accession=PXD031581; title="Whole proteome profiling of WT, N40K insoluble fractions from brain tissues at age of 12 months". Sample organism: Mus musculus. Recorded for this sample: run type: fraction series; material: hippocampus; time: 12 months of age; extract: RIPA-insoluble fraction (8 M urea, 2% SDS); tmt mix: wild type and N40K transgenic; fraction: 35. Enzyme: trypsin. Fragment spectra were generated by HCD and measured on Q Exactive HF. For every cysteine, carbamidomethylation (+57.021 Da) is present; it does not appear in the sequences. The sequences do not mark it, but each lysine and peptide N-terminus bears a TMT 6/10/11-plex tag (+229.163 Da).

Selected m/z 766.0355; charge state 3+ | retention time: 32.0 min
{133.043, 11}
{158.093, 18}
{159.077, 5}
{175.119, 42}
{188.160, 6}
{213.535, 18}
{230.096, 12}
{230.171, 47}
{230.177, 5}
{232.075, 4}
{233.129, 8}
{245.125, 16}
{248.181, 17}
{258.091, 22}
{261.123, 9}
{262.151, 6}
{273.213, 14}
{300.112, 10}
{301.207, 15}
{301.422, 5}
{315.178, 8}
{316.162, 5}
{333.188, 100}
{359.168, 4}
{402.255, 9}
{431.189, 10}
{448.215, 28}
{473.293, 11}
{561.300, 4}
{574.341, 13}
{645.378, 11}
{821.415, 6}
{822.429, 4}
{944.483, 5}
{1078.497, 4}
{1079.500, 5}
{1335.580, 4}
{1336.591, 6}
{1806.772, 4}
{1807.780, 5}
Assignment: ATATACRPCPCPYIDASR (99%)
Modifications: only the fixed ones
Explained intensity: 87%
Bonds covered: 13 of 17
Measured neutral mass: 2295.085 Da
Residues whose order the peaks leave open: C6-R7, P8-C9, P10-C11, P12-Y13
Assignments:
{133.043, 11} "imm C(cam)"
{158.093, 18} "y1-NH3"
{159.077, 5} "AS internal"
{175.119, 42} "y1"
{188.160, 6} "?"
{213.535, 18} "?"
{230.096, 12} "PC-CO internal"
{230.171, 47} "intact tag"
{230.177, 5} "?"
{232.075, 4} "AC internal"
{233.129, 8} "PY-CO internal"
{245.125, 16} "y2-NH3"
{248.181, 17} "?"
{258.091, 22} "PC internal"
{261.123, 9} "PY internal"
{262.151, 6} "y2"
{273.213, 14} "a1"
{300.112, 10} "?"
{301.207, 15} "b1"
{301.422, 5} "?"
{315.178, 8} "y3-H2O"
{316.162, 5} "y3-NH3"
{333.188, 100} "y3"
{359.168, 4} "?"
{402.255, 9} "b2"
{431.189, 10} "y4-NH3"
{448.215, 28} "y4"
{473.293, 11} "b3"
{561.300, 4} "y5"
{574.341, 13} "b4"
{645.378, 11} "b5"
{821.415, 6} "y7"
{822.429, 4} "?"
{944.483, 5} "b7-NH3"
{1078.497, 4} "y9"
{1079.500, 5} "y9+i"
{1335.580, 4} "y11"
{1336.591, 6} "y11+i"
{1806.772, 4} "y15-NH3"
{1807.780, 5} "y15-NH3+i"